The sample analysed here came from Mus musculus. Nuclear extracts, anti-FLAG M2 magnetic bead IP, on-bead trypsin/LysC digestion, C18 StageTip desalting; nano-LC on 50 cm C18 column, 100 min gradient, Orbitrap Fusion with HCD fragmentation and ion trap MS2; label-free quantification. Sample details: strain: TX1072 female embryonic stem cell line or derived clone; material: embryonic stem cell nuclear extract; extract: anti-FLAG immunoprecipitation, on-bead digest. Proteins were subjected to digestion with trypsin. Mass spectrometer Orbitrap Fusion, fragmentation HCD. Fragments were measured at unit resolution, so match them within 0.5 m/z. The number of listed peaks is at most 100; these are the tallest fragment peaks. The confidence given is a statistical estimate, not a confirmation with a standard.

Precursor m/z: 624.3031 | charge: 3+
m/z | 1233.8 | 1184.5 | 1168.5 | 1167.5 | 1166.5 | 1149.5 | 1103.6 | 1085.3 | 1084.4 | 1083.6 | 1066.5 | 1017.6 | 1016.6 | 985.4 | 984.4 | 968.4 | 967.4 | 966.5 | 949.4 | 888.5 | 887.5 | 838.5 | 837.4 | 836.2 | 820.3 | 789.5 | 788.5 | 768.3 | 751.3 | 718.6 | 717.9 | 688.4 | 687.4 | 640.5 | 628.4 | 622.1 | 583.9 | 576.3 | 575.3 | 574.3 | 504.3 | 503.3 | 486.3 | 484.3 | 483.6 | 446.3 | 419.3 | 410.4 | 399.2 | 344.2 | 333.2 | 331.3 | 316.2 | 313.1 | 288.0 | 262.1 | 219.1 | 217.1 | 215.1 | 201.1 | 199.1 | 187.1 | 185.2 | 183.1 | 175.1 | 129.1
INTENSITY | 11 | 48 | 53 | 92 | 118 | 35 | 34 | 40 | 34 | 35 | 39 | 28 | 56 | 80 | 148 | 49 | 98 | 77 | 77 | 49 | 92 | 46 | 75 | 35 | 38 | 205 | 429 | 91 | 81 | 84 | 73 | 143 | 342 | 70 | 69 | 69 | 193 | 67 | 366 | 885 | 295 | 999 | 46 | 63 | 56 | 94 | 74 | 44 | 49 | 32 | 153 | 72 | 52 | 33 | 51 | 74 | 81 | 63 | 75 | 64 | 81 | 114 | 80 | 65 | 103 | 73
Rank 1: MSSNSNFSEVTLAGLASR
Posterior probability: 0.99
PTMs: none
Molecular formula: C77H127N23O29S
Mass error: -0.9 ppm
Bonds covered: 12 of 17
From protein: Supervillin (Svil, Q8K4L3)
Position in protein: 1354-1371
Observed mass: 1869.887 Da
Order taken from the database: M1-S2, S3-F7
Marked peaks: y1 (175.1); b2-H2O (201.1); b2 (219.1); y2 (262.1); y3-NH3 (316.2); y3 (333.2); y7++ (344.2); y4 (446.3); y5-NH3 (486.3); y5 (503.3); y5 iso1 (504.3); y6 (574.3); y6 iso1 (575.3); b11-H2O++ (583.9); b12-H2O++ (640.5); y7 (687.4); y7 iso1 (688.4); b7-NH3 (751.3); b7 (768.3); y8 (788.5); y8 iso1 (789.5); b8-H2O (837.4); b8-H2O iso1 (838.5); y9 (887.5); y9 iso1 (888.5); b9-NH3 (967.4); b9-NH3 iso1 (968.4); b9 (984.4); b9 iso1 (985.4); y10 (1016.6); y10 iso1 (1017.6); b10 (1083.6); y11 (1103.6); b11-H2O (1166.5); b11-H2O iso1 (1167.5); b11 (1184.5)